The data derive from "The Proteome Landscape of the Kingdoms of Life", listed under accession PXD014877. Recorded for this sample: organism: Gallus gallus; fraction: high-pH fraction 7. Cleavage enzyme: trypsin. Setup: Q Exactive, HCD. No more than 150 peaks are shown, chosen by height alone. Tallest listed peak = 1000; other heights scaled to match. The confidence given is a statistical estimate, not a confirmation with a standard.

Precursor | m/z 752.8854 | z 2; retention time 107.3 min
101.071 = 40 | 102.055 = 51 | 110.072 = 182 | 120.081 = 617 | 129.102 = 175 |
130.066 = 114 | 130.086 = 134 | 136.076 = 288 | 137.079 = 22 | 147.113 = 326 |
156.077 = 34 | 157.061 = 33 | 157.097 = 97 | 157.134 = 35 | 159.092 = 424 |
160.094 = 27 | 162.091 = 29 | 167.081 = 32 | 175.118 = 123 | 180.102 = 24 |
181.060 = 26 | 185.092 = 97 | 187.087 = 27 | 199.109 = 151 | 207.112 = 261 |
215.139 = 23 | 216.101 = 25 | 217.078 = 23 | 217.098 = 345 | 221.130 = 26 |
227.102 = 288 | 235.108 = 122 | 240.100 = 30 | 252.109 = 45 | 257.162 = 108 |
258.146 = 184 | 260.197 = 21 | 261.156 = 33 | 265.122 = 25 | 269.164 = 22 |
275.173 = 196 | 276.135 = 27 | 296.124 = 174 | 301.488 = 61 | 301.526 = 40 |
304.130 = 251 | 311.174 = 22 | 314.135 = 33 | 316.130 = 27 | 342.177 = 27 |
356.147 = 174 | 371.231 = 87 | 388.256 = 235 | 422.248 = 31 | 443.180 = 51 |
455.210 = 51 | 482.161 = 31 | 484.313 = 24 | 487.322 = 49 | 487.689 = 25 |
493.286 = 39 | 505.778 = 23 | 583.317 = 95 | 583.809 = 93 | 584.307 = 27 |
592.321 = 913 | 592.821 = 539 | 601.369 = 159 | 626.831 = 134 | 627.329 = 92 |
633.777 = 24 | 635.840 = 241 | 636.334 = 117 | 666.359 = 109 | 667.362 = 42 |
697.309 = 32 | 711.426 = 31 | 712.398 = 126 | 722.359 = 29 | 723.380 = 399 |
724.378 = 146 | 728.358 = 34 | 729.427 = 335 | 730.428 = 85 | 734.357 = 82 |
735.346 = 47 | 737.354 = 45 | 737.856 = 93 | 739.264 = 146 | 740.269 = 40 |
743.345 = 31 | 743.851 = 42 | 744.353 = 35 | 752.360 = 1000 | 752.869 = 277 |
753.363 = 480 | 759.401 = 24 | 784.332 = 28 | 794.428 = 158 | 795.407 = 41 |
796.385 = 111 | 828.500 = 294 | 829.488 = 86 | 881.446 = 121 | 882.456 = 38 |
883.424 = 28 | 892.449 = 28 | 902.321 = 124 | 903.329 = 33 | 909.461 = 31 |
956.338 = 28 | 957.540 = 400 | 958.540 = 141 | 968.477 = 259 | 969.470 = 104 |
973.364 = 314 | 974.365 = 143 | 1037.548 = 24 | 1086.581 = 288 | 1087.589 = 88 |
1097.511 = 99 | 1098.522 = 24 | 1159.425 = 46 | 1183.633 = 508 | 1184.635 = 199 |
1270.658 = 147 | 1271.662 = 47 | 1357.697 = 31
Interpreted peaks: y1 147.113, y2 275.173, y3 388.256, y4 487.322, y5 601.369, y6 729.427, y7 828.500, y8 957.540, y9 1086.581, y10 1183.633, y10^2 592.321, y11 1270.658, y11^2 635.840, y12 1357.697, b2 235.108, y1-H2O 129.102, y1-NH3 130.086, y2-H2O 257.162, y2-NH3 258.146, y3-NH3 371.231, y6-NH3 712.398, y10-H2O^2 583.317, y10-NH3^2 583.809, y11-H2O^2 626.831, b2-H2O 217.098, b3-H2O 304.130, a2 207.112, internal SP-CO 157.097, internal SP-H2O 167.081, internal SP 185.092, internal PE-CO 199.109, internal PE 227.102, internal SPE-H2O 296.124, internal SPE 314.135, internal VQN 342.177, internal PEE 356.147, internal SPEE 443.180, immonium Q 101.071, immonium E 102.055, immonium F 120.081, y10-NH3^2 M+1 584.307, y10^2 M+1 592.821, y11-H2O^2 M+1 627.329, y6 M+1 730.428, y8 M+1 958.540, y9 M+1 1087.589, y10 M+1 1184.635, y11 M+1 1271.662
ID: FSSPEEVQNVLQK
Confidence: 0.99
Modified residues: none
Theoretical neutral mass: 1503.7569 Da
Share of listed intensity explained: 56%
Backbone bonds with an ion: 12 of 12
Source protein: SRA stem-loop interacting RNA binding protein (SLIRP, A0A1D5NYU5)
Protein positions: 63-75
Species: Gallus gallus
Order not fixed by the main ion series: none